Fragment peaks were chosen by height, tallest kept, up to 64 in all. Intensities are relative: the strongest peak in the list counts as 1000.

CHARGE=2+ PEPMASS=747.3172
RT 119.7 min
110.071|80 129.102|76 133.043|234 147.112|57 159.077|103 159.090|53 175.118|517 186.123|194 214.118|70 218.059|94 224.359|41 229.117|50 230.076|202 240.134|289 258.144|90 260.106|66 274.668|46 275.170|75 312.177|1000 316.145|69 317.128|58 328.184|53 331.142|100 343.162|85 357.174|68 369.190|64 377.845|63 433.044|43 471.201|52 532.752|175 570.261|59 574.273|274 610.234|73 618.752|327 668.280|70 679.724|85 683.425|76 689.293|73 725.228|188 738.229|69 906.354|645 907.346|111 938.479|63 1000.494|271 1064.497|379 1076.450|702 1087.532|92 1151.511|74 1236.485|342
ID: GTVC(cam)GLC(cam)GN(deam)FDHR
Certainty: high
Elemental formula: C60H92N20O21S2 | Precursor error: +0.7 ppm | Explained intensity: 63% | Source protein: Mucin-2 (MUC2, Q02817) | Residues: 986-998 | Precursor neutral mass: 1492.620 Da
Peak annotations: 175.118 -> y(1), 312.177 -> y(2), 574.273 -> y(4), 689.293 -> y(5), 906.354 -> y(7), 1076.450 -> y(9), 1236.485 -> y(10), 618.752 -> y(10)^2, 668.280 -> y(11)^2, 159.077 -> b(2), 258.144 -> b(3), 610.234 -> y(10)-NH3^2, 240.134 -> b(3)-H2O, 218.059 -> C(cam)G internal, 260.106 -> VC(cam) internal, 317.128 -> VC(cam)G internal, 331.142 -> C(cam)GL internal, 110.071 -> immonium H, 133.043 -> immonium C(cam)

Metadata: Biological source: Homo sapiens. Sample details: fraction: 10. Enzyme used for proteolysis: trypsin. Fragmentation method: HCD.